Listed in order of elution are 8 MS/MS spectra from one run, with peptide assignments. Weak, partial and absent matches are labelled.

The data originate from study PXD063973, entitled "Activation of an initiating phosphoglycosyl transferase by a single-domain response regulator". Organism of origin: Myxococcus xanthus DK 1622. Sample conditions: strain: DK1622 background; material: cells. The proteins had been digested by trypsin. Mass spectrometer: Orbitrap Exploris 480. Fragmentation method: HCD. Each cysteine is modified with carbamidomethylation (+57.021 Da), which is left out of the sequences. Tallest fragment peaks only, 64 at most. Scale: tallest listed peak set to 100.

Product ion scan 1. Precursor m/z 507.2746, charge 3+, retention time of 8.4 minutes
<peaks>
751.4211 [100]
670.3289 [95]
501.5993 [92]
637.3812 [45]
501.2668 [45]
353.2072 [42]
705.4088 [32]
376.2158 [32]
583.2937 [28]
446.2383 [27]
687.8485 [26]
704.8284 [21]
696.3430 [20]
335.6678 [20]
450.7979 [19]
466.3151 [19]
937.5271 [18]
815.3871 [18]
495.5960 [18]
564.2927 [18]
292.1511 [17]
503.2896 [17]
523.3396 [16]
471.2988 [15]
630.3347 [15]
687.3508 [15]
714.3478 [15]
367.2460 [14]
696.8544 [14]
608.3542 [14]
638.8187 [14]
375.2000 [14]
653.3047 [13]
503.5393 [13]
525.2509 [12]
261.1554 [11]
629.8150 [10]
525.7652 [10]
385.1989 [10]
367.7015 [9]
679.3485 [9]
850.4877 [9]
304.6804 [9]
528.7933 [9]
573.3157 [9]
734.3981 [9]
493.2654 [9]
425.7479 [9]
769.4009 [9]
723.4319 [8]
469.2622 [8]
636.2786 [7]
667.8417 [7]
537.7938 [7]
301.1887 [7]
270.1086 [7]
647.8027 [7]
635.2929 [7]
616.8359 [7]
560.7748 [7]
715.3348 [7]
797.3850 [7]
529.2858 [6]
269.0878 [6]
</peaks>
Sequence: RPLVGNNVSHANNK
Match confidence: 99%
Backbone bonds with an ion: 11 of 13
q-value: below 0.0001
Assignments:
<peaks>
751.4211 [100] "b7"
670.3289 [95] "y6"
501.5993 [92] "precursor-NH3+++"
637.3812 [45] "b6"
501.2668 [45] "precursor-H2O+++"
353.2072 [42] "none"
705.4088 [32] "none"
376.2158 [32] "b7++"
583.2937 [28] "y5"
446.2383 [27] "y4"
687.8485 [26] "none"
704.8284 [21] "none"
696.3430 [20] "none"
335.6678 [20] "y6++"
450.7979 [19] "none"
466.3151 [19] "b4"
937.5271 [18] "b9"
815.3871 [18] "none"
495.5960 [18] "none"
564.2927 [18] "none"
292.1511 [17] "y5++"
503.2896 [17] "none"
523.3396 [16] "b5"
471.2988 [15] "none"
630.3347 [15] "b12++"
687.3508 [15] "b13++"
714.3478 [15] "none"
367.2460 [14] "b3"
696.8544 [14] "none"
608.3542 [14] "none"
638.8187 [14] "none"
375.2000 [14] "y3"
653.3047 [13] "y6-NH3"
503.5393 [13] "none"
525.2509 [12] "none"
261.1554 [11] "y2"
629.8150 [10] "none"
525.7652 [10] "none"
385.1989 [10] "y7++"
367.7015 [9] "b7-NH3++"
679.3485 [9] "none"
850.4877 [9] "b8"
304.6804 [9] "none"
528.7933 [9] "b10-H2O++"
573.3157 [9] "b11++"
734.3981 [9] "b7-NH3"
493.2654 [9] "none"
425.7479 [9] "b8++"
769.4009 [9] "y7"
723.4319 [8] "a7"
469.2622 [8] "b9++"
636.2786 [7] "none"
667.8417 [7] "none"
537.7938 [7] "b10++"
301.1887 [7] "none"
270.1086 [7] "none"
647.8027 [7] "none"
635.2929 [7] "none"
616.8359 [7] "none"
560.7748 [7] "none"
715.3348 [7] "none"
797.3850 [7] "none"
529.2858 [6] "b10-NH3++"
269.0878 [6] "none"
</peaks>

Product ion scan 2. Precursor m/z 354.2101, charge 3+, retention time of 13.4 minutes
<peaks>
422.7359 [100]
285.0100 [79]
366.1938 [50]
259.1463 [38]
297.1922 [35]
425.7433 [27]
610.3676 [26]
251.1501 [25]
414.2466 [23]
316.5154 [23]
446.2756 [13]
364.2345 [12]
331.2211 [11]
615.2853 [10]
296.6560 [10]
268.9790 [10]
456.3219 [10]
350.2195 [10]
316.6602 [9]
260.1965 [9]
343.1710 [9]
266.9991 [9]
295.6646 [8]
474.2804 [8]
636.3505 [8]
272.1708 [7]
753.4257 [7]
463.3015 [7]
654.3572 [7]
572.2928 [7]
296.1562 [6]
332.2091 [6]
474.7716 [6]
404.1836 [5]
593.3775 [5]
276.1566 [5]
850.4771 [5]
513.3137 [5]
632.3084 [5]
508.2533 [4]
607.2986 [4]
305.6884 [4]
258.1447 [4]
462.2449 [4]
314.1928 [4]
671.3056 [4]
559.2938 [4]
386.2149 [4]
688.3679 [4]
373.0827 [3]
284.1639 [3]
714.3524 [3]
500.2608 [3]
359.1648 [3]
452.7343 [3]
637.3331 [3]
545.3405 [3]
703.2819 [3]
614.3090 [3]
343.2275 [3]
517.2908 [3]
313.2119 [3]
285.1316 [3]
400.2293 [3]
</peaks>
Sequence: LPPVQHIEK
Match confidence: 90%
Backbone bonds with an ion: 5 of 8
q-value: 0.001
Assignments:
<peaks>
422.7359 [100] "none"
285.0100 [79] "none"
366.1938 [50] "none"
259.1463 [38] "none"
297.1922 [35] "none"
425.7433 [27] "y7++"
610.3676 [26] "none"
251.1501 [25] "none"
414.2466 [23] "none"
316.5154 [23] "y8+++"
446.2756 [13] "none"
364.2345 [12] "none"
331.2211 [11] "none"
615.2853 [10] "none"
296.6560 [10] "none"
268.9790 [10] "none"
456.3219 [10] "none"
350.2195 [10] "none"
316.6602 [9] "none"
260.1965 [9] "none"
343.1710 [9] "none"
266.9991 [9] "none"
295.6646 [8] "none"
474.2804 [8] "none"
636.3505 [8] "y5-H2O"
272.1708 [7] "none"
753.4257 [7] "y6"
463.3015 [7] "none"
654.3572 [7] "y5"
572.2928 [7] "none"
296.1562 [6] "none"
332.2091 [6] "none"
474.7716 [6] "none"
404.1836 [5] "none"
593.3775 [5] "none"
276.1566 [5] "y2"
850.4771 [5] "y7"
513.3137 [5] "none"
632.3084 [5] "none"
508.2533 [4] "none"
607.2986 [4] "none"
305.6884 [4] "none"
258.1447 [4] "y2-H2O"
462.2449 [4] "none"
314.1928 [4] "none"
671.3056 [4] "none"
559.2938 [4] "none"
386.2149 [4] "none"
688.3679 [4] "none"
373.0827 [3] "none"
284.1639 [3] "y7+++"
714.3524 [3] "none"
500.2608 [3] "none"
359.1648 [3] "none"
452.7343 [3] "none"
637.3331 [3] "y5-NH3"
545.3405 [3] "none"
703.2819 [3] "none"
614.3090 [3] "none"
343.2275 [3] "none"
517.2908 [3] "none"
313.2119 [3] "none"
285.1316 [3] "none"
400.2293 [3] "none"
</peaks>

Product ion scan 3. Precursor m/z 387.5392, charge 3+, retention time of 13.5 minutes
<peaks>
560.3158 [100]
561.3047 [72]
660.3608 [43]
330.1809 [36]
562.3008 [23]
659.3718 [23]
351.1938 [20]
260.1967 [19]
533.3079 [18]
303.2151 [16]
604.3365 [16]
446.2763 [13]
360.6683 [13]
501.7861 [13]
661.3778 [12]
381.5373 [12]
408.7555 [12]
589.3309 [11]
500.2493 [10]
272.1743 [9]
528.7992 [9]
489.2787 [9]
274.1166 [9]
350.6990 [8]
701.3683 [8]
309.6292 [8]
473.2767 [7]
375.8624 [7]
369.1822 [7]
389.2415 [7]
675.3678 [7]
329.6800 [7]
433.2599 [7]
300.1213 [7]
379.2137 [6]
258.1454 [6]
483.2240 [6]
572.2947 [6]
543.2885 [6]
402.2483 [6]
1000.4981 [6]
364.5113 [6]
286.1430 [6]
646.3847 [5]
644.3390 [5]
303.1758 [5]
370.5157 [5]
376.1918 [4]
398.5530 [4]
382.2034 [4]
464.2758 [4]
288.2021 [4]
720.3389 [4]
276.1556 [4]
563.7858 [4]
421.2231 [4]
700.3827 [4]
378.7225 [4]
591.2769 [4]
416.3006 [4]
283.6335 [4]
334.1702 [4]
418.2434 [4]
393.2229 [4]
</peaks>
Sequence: QKENQSWLK
Match confidence: 90%
Backbone bonds with an ion: 4 of 8
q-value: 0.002
Assignments:
<peaks>
560.3158 [100] "none"
561.3047 [72] "none"
660.3608 [43] "none"
330.1809 [36] "none"
562.3008 [23] "none"
659.3718 [23] "none"
351.1938 [20] "none"
260.1967 [19] "y2"
533.3079 [18] "y4"
303.2151 [16] "none"
604.3365 [16] "none"
446.2763 [13] "y3"
360.6683 [13] "none"
501.7861 [13] "none"
661.3778 [12] "none"
381.5373 [12] "precursor-H2O+++"
408.7555 [12] "none"
589.3309 [11] "none"
500.2493 [10] "b4"
272.1743 [9] "none"
528.7992 [9] "none"
489.2787 [9] "none"
274.1166 [9] "none"
350.6990 [8] "none"
701.3683 [8] "none"
309.6292 [8] "none"
473.2767 [7] "none"
375.8624 [7] "none"
369.1822 [7] "none"
389.2415 [7] "none"
675.3678 [7] "none"
329.6800 [7] "none"
433.2599 [7] "none"
300.1213 [7] "none"
379.2137 [6] "none"
258.1454 [6] "none"
483.2240 [6] "b4-NH3"
572.2947 [6] "none"
543.2885 [6] "none"
402.2483 [6] "none"
1000.4981 [6] "none"
364.5113 [6] "none"
286.1430 [6] "none"
646.3847 [5] "none"
644.3390 [5] "y5-NH3"
303.1758 [5] "none"
370.5157 [5] "none"
376.1918 [4] "none"
398.5530 [4] "none"
382.2034 [4] "none"
464.2758 [4] "none"
288.2021 [4] "none"
720.3389 [4] "none"
276.1556 [4] "none"
563.7858 [4] "none"
421.2231 [4] "none"
700.3827 [4] "none"
378.7225 [4] "none"
591.2769 [4] "none"
416.3006 [4] "none"
283.6335 [4] "none"
334.1702 [4] "none"
418.2434 [4] "none"
393.2229 [4] "none"
</peaks>

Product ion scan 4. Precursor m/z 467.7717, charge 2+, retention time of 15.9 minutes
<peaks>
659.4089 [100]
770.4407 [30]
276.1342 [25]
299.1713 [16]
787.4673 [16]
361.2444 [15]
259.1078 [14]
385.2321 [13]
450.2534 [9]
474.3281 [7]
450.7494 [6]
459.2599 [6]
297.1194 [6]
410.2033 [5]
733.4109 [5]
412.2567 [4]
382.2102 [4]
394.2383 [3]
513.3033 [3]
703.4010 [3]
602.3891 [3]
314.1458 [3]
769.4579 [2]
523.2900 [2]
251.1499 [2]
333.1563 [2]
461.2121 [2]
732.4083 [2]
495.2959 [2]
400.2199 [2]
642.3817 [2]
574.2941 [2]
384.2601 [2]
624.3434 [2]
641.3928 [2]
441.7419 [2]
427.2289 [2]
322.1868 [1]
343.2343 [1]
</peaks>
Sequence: FQGQIITK
Match confidence: 99%
Backbone bonds with an ion: 5 of 7
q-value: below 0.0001
Assignments:
<peaks>
659.4089 [100] "y6"
770.4407 [30] "y7-NH3"
276.1342 [25] "b2"
299.1713 [16] "internal-GQI"
787.4673 [16] "y7"
361.2444 [15] "y3"
259.1078 [14] "b2-NH3"
385.2321 [13] "y7-H2O++"
450.2534 [9] "none"
474.3281 [7] "y4"
450.7494 [6] "none"
459.2599 [6] "precursor-NH3++"
297.1194 [6] "none"
410.2033 [5] "none"
733.4109 [5] "none"
412.2567 [4] "internal-GQII"
382.2102 [4] "none"
394.2383 [3] "y7++"
513.3033 [3] "none"
703.4010 [3] "none"
602.3891 [3] "y5"
314.1458 [3] "internal-QGQ"
769.4579 [2] "y7-H2O"
523.2900 [2] "none"
251.1499 [2] "none"
333.1563 [2] "b3"
461.2121 [2] "b4"
732.4083 [2] "none"
495.2959 [2] "none"
400.2199 [2] "none"
642.3817 [2] "y6-NH3"
574.2941 [2] "b5"
384.2601 [2] "none"
624.3434 [2] "none"
641.3928 [2] "y6-H2O"
441.7419 [2] "none"
427.2289 [2] "internal-QGQI"
322.1868 [1] "none"
343.2343 [1] "y3-H2O"
</peaks>

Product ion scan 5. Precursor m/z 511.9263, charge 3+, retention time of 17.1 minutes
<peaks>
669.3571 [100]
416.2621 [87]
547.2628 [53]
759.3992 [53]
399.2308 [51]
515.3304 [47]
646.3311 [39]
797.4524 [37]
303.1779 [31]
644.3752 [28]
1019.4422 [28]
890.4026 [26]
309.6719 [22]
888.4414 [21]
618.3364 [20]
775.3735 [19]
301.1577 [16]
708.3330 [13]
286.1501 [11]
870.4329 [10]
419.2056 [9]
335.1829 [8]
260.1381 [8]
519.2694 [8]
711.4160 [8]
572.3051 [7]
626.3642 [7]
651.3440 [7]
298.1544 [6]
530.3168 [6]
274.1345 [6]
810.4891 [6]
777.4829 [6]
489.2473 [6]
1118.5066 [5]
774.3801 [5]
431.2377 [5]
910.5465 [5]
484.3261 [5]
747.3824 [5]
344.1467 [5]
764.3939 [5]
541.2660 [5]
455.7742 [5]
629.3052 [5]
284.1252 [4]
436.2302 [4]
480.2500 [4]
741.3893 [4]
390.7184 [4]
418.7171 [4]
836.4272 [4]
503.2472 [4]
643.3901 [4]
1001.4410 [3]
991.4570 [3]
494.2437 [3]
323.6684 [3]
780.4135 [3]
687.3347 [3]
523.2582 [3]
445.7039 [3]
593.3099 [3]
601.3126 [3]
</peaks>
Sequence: FRDQVEDEVIQR
Match confidence: 99%
Backbone bonds with an ion: 8 of 11
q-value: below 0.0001
Assignments:
<peaks>
669.3571 [100] "none"
416.2621 [87] "y3"
547.2628 [53] "b4"
759.3992 [53] "y6"
399.2308 [51] "y3-NH3"
515.3304 [47] "y4"
646.3311 [39] "b5"
797.4524 [37] "none"
303.1779 [31] "y2"
644.3752 [28] "y5"
1019.4422 [28] "b8"
890.4026 [26] "b7"
309.6719 [22] "none"
888.4414 [21] "y7"
618.3364 [20] "a5"
775.3735 [19] "b6"
301.1577 [16] "none"
708.3330 [13] "none"
286.1501 [11] "y2-NH3"
870.4329 [10] "y7-H2O"
419.2056 [9] "b3"
335.1829 [8] "none"
260.1381 [8] "none"
519.2694 [8] "a4"
711.4160 [8] "none"
572.3051 [7] "none"
626.3642 [7] "y5-H2O"
651.3440 [7] "none"
298.1544 [6] "none"
530.3168 [6] "none"
274.1345 [6] "b4++"
810.4891 [6] "none"
777.4829 [6] "none"
489.2473 [6] "none"
1118.5066 [5] "b9"
774.3801 [5] "none"
431.2377 [5] "none"
910.5465 [5] "none"
484.3261 [5] "none"
747.3824 [5] "a6"
344.1467 [5] "internal-VED"
764.3939 [5] "none"
541.2660 [5] "none"
455.7742 [5] "none"
629.3052 [5] "b5-NH3"
284.1252 [4] "none"
436.2302 [4] "none"
480.2500 [4] "none"
741.3893 [4] "y6-H2O"
390.7184 [4] "none"
418.7171 [4] "none"
836.4272 [4] "none"
503.2472 [4] "none"
643.3901 [4] "none"
1001.4410 [3] "b8-H2O"
991.4570 [3] "none"
494.2437 [3] "none"
323.6684 [3] "b5++"
780.4135 [3] "none"
687.3347 [3] "none"
523.2582 [3] "none"
445.7039 [3] "b7++"
593.3099 [3] "none"
601.3126 [3] "none"
</peaks>

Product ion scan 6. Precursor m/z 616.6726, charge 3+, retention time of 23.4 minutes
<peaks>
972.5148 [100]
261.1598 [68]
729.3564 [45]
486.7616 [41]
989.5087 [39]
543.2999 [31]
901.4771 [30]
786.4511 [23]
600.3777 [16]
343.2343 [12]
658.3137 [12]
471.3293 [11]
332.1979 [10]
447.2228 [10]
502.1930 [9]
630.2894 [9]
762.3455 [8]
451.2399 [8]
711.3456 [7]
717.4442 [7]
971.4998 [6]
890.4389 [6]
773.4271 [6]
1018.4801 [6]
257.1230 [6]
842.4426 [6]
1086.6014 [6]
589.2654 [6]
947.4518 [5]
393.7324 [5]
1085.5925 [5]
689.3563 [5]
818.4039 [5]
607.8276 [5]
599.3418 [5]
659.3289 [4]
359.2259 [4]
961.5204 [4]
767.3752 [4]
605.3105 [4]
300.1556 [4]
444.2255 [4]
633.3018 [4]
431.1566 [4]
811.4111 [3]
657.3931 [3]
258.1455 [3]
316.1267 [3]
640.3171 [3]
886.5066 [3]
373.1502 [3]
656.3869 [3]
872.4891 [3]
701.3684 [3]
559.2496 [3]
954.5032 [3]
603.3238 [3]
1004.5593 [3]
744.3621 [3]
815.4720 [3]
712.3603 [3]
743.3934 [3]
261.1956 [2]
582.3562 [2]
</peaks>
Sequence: KHPGVVVIAEESTAWPK
Match confidence: 90%
Backbone bonds with an ion: 6 of 16
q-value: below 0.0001
Assignments:
<peaks>
972.5148 [100] "none"
261.1598 [68] "none"
729.3564 [45] "none"
486.7616 [41] "none"
989.5087 [39] "none"
543.2999 [31] "none"
901.4771 [30] "none"
786.4511 [23] "none"
600.3777 [16] "none"
343.2343 [12] "none"
658.3137 [12] "none"
471.3293 [11] "none"
332.1979 [10] "none"
447.2228 [10] "none"
502.1930 [9] "none"
630.2894 [9] "none"
762.3455 [8] "none"
451.2399 [8] "none"
711.3456 [7] "none"
717.4442 [7] "b7"
971.4998 [6] "none"
890.4389 [6] "none"
773.4271 [6] "none"
1018.4801 [6] "y9"
257.1230 [6] "none"
842.4426 [6] "b16-H2O++"
1086.6014 [6] "none"
589.2654 [6] "none"
947.4518 [5] "y8"
393.7324 [5] "none"
1085.5925 [5] "none"
689.3563 [5] "y6"
818.4039 [5] "y7"
607.8276 [5] "none"
599.3418 [5] "none"
659.3289 [4] "none"
359.2259 [4] "b7++"
961.5204 [4] "none"
767.3752 [4] "none"
605.3105 [4] "none"
300.1556 [4] "none"
444.2255 [4] "none"
633.3018 [4] "none"
431.1566 [4] "none"
811.4111 [3] "none"
657.3931 [3] "none"
258.1455 [3] "none"
316.1267 [3] "none"
640.3171 [3] "none"
886.5066 [3] "none"
373.1502 [3] "none"
656.3869 [3] "none"
872.4891 [3] "none"
701.3684 [3] "b14-NH3++"
559.2496 [3] "none"
954.5032 [3] "none"
603.3238 [3] "none"
1004.5593 [3] "none"
744.3621 [3] "none"
815.4720 [3] "none"
712.3603 [3] "none"
743.3934 [3] "y14++"
261.1956 [2] "none"
582.3562 [2] "none"
</peaks>
Probably mixed in: FLADWEKVPK [z=2] - b2 261.1598, b3 332.1979, y3 343.2343, b4 447.2228, y4 471.3293, b5 633.3018, b6 762.3455, y6 786.4511, b7 890.4389, y7 901.4771, y8 972.5148, b8 989.5087, y9 1085.5925

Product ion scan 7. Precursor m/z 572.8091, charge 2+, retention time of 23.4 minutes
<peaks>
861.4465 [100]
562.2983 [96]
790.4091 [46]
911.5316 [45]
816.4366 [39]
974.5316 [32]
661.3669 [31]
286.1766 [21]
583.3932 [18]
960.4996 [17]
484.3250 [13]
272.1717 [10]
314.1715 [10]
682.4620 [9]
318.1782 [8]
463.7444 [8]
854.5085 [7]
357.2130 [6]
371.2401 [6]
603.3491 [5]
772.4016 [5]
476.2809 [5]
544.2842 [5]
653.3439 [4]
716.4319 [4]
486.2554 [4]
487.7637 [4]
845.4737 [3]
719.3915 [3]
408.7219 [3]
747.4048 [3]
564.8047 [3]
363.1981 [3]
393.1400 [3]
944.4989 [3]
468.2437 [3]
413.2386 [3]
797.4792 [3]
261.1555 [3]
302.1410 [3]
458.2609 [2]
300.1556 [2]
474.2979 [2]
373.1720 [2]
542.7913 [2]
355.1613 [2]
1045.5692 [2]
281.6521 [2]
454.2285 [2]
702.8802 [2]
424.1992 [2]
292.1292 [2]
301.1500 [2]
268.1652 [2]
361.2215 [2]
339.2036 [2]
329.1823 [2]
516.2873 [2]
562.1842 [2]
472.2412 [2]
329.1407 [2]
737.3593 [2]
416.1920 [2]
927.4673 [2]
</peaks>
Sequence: [Acetyl]-KSAFKGEHAK
Match confidence: 50%
Alternative assignments: K[Acetyl]SAFKGEHAK (35%)
Assignments (first sequence):
<peaks>
861.4465 [100] "none"
562.2983 [96] "none"
790.4091 [46] "b7"
911.5316 [45] "none"
816.4366 [39] "y7"
974.5316 [32] "none"
661.3669 [31] "b6"
286.1766 [21] "none"
583.3932 [18] "none"
960.4996 [17] "none"
484.3250 [13] "none"
272.1717 [10] "none"
314.1715 [10] "none"
682.4620 [9] "none"
318.1782 [8] "none"
463.7444 [8] "none"
854.5085 [7] "none"
357.2130 [6] "none"
371.2401 [6] "none"
603.3491 [5] "none"
772.4016 [5] "b7-H2O"
476.2809 [5] "none"
544.2842 [5] "none"
653.3439 [4] "none"
716.4319 [4] "none"
486.2554 [4] "none"
487.7637 [4] "none"
845.4737 [3] "none"
719.3915 [3] "none"
408.7219 [3] "y7++"
747.4048 [3] "none"
564.8047 [3] "none"
363.1981 [3] "none"
393.1400 [3] "none"
944.4989 [3] "none"
468.2437 [3] "none"
413.2386 [3] "none"
797.4792 [3] "none"
261.1555 [3] "none"
302.1410 [3] "none"
458.2609 [2] "none"
300.1556 [2] "none"
474.2979 [2] "none"
373.1720 [2] "none"
542.7913 [2] "none"
355.1613 [2] "none"
1045.5692 [2] "none"
281.6521 [2] "none"
454.2285 [2] "none"
702.8802 [2] "none"
424.1992 [2] "none"
292.1292 [2] "none"
301.1500 [2] "none"
268.1652 [2] "none"
361.2215 [2] "none"
339.2036 [2] "none"
329.1823 [2] "b3"
516.2873 [2] "none"
562.1842 [2] "none"
472.2412 [2] "none"
329.1407 [2] "none"
737.3593 [2] "none"
416.1920 [2] "none"
927.4673 [2] "b8"
</peaks>

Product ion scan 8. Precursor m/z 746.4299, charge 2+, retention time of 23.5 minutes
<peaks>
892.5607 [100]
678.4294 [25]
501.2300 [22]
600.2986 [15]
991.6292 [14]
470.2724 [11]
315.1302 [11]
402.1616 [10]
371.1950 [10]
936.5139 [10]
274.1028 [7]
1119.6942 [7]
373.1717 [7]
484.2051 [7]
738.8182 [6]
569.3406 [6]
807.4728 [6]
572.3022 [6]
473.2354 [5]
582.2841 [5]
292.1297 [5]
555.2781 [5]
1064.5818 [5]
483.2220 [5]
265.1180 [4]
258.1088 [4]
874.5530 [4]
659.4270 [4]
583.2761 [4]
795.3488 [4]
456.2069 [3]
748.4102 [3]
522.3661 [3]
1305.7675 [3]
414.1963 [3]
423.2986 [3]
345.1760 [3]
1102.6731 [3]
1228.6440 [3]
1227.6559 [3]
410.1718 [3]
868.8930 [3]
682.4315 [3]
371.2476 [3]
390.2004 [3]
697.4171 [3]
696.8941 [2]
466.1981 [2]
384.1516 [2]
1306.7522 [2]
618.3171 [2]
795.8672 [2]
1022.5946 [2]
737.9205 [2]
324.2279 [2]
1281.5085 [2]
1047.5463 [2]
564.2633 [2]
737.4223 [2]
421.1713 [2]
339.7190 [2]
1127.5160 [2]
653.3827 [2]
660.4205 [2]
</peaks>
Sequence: VSGEQVPLLVVHSK
Match confidence: 99%
Backbone bonds with an ion: 8 of 13
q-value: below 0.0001
Assignments:
<peaks>
892.5607 [100] "y8"
678.4294 [25] "none"
501.2300 [22] "b5"
600.2986 [15] "b6"
991.6292 [14] "y9"
470.2724 [11] "y4"
315.1302 [11] "internal-GEQ"
402.1616 [10] "internal-SGEQ"
371.1950 [10] "none"
936.5139 [10] "none"
274.1028 [7] "internal-SGE"
1119.6942 [7] "y10"
373.1717 [7] "b4"
484.2051 [7] "b5-NH3"
738.8182 [6] "none"
569.3406 [6] "y5"
807.4728 [6] "none"
572.3022 [6] "a6"
473.2354 [5] "a5"
582.2841 [5] "b6-H2O"
292.1297 [5] "none"
555.2781 [5] "none"
1064.5818 [5] "none"
483.2220 [5] "b5-H2O"
265.1180 [4] "none"
258.1088 [4] "internal-EQ"
874.5530 [4] "y8-H2O"
659.4270 [4] "internal-PLLVVH"
583.2761 [4] "b6-NH3"
795.3488 [4] "none"
456.2069 [3] "none"
748.4102 [3] "none"
522.3661 [3] "internal-PLLVV"
1305.7675 [3] "none"
414.1963 [3] "internal-GEQV"
423.2986 [3] "internal-VPLL"
345.1760 [3] "a4"
1102.6731 [3] "none"
1228.6440 [3] "none"
1227.6559 [3] "none"
410.1718 [3] "none"
868.8930 [3] "none"
682.4315 [3] "y6"
371.2476 [3] "none"
390.2004 [3] "none"
697.4171 [3] "none"
696.8941 [2] "y13++"
466.1981 [2] "none"
384.1516 [2] "none"
1306.7522 [2] "none"
618.3171 [2] "none"
795.8672 [2] "none"
1022.5946 [2] "b10"
737.9205 [2] "precursor-NH3++"
324.2279 [2] "internal-PLL"
1281.5085 [2] "none"
1047.5463 [2] "none"
564.2633 [2] "none"
737.4223 [2] "precursor-H2O++"
421.1713 [2] "none"
339.7190 [2] "none"
1127.5160 [2] "none"
653.3827 [2] "y12++"
660.4205 [2] "none"
</peaks>